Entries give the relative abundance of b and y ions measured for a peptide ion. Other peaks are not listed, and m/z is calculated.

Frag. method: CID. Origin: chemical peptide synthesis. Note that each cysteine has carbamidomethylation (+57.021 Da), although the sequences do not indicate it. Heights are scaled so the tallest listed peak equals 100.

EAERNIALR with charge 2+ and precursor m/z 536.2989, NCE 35
175.119: 19 (y1);
288.203: 6 (y2);
359.240: 26 (y3);
371.738: 55 (y6^2);
436.259: 6 (y7^2);
472.324: 100 (y4);
486.231: 6 (b4);
586.367: 26 (y5);
713.358: 6 (b6);
784.395: 16 (b7);
897.479: 35 (b8)

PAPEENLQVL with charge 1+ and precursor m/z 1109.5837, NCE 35
395.193: 5 (b4);
524.235: 14 (b5);
638.278: 9 (b6);
715.398: 2 (y6);
751.362: 19 (b7);
844.441: 3 (y7);
879.421: 36 (b8);
941.494: 69 (y8);
978.489: 100 (b9);
1012.531: 1 (y9)

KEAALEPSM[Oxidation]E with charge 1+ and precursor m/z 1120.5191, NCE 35
382.128: 3 (y3);
479.181: 31 (y4);
513.303: 6 (b5);
608.223: 6 (y5);
642.346: 100 (b6);
721.307: 4 (y6);
739.398: 3 (b7);
792.344: 3 (y7);
826.430: 7 (b8);
863.382: 10 (y8);
973.466: 15 (b9);
992.424: 4 (y9)

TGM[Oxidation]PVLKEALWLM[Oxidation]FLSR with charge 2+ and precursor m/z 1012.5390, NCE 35
502.233: 12 (b5);
522.303: 15 (y4);
615.317: 18 (b6);
669.339: 24 (y5);
705.384: 3 (y11^2);
743.412: 6 (b7);
751.891: 12 (b13^2);
761.926: 6 (y12^2);
782.423: 32 (y6);
825.425: 3 (b14^2);
859.987: 100 (y14^2);
872.455: 15 (b8);
881.967: 9 (b15^2);
925.483: 3 (b16^2);
933.504: 18 (y15^2);
943.492: 18 (b9);
962.015: 9 (y16^2);
968.502: 82 (y7);
1056.576: 18 (b10);
1081.586: 29 (y8);
1152.623: 44 (y9);
1242.655: 12 (b11);
1281.666: 76 (y10);
1355.739: 12 (b12);
1409.761: 56 (y11);
1502.775: 6 (b13);
1522.845: 29 (y12);
1718.966: 12 (y14);
1762.927: 6 (b15)

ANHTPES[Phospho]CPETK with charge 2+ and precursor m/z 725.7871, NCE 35
248.160: 12 (y2);
323.146: 15 (b3);
377.203: 1 (y3);
409.147: 1 (b7^2);
424.194: 81 (b4);
474.256: 48 (y4);
514.194: 1 (y8^2);
537.689: 2 (b9^2);
564.718: 9 (y9^2);
602.210: 2 (b10^2);
633.247: 78 (y10^2);
634.286: 48 (y5);
650.289: 35 (b6);
652.734: 9 (b11^2);
690.268: 15 (y11^2);
801.285: 12 (y6);
817.288: 3 (b7);
930.327: 34 (y7);
977.318: 8 (b8);
1027.380: 100 (y8);
1128.428: 25 (y9);
1203.414: 12 (b10);
1265.487: 2 (y10);
1304.461: 4 (b11)

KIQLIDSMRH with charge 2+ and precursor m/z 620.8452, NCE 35
242.186: 16 (b2);
312.178: 6 (y2);
323.142: 1 (y5^2);
356.224: 7 (b6^2);
370.245: 7 (b3);
436.226: 2 (y7^2);
443.218: 7 (y3);
465.260: 7 (b8^2);
483.329: 19 (b4);
500.256: 20 (y8^2);
530.250: 100 (y4);
543.310: 57 (b9^2);
556.798: 69 (y9^2);
596.413: 33 (b5);
645.277: 87 (y5);
711.440: 76 (b6);
758.361: 75 (y6);
798.472: 4 (b7);
871.445: 70 (y7);
929.512: 4 (b8);
999.504: 60 (y8);
1085.614: 43 (b9);
1112.588: 25 (y9)

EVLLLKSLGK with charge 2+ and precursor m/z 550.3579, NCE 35
204.134: 8 (y2);
229.118: 22 (b2);
317.218: 4 (y3);
342.202: 25 (b3);
379.760: 10 (y7^2);
404.250: 34 (y4);
436.302: 100 (y8^2);
455.286: 18 (b4);
485.837: 26 (y9^2);
532.345: 62 (y5);
568.370: 10 (b5);
645.429: 92 (y6);
696.465: 2 (b6);
758.513: 61 (y7);
783.497: 3 (b7);
871.598: 55 (y8);
896.582: 5 (b8);
953.603: 8 (b9)

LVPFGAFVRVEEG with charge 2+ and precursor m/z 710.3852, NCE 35
589.294: 2 (y5);
604.309: 100 (y11^2);
608.348: 1 (b11^2);
672.869: 5 (b12^2);
688.362: 3 (y6);
831.476: 2 (b8);
835.431: 2 (y7);
963.489: 3 (y9);
1207.611: 5 (y11);
1215.688: 2 (b11)

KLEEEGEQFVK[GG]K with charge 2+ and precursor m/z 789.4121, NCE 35
242.186: 5 (b2);
371.229: 28 (b3);
389.251: 69 (y2);
472.222: 3 (b8^2);
475.259: 2 (y7^2);
488.319: 28 (y3);
500.271: 10 (b4);
539.780: 3 (y8^2);
545.756: 6 (b9^2);
595.290: 5 (b10^2);
604.301: 5 (y9^2);
629.314: 20 (b5);
635.388: 33 (y4);
668.823: 14 (y10^2);
686.336: 6 (b6);
716.359: 35 (b11^2);
725.365: 57 (y11^2);
763.446: 25 (y5);
815.378: 24 (b7);
892.489: 9 (y6);
943.437: 27 (b8);
949.510: 76 (y7);
1078.553: 45 (y8);
1090.505: 33 (b9);
1189.573: 100 (b10);
1207.595: 45 (y9);
1336.638: 41 (y10);
1431.711: 30 (b11);
1449.722: 25 (y11)

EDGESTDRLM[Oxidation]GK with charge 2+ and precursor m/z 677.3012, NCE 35
431.141: 5 (b4);
462.234: 9 (y8^2);
464.254: 2 (y4);
555.266: 100 (y10^2);
575.738: 5 (b10^2);
604.248: 5 (b11^2);
612.780: 20 (y11^2);
619.221: 2 (b6);
620.355: 20 (y5);
734.247: 7 (b7);
735.382: 7 (y6);
836.429: 5 (y7);
890.349: 2 (b8);
923.461: 11 (y8);
1003.433: 5 (b9);
1109.526: 5 (y10);
1150.468: 9 (b10);
1207.490: 5 (b11)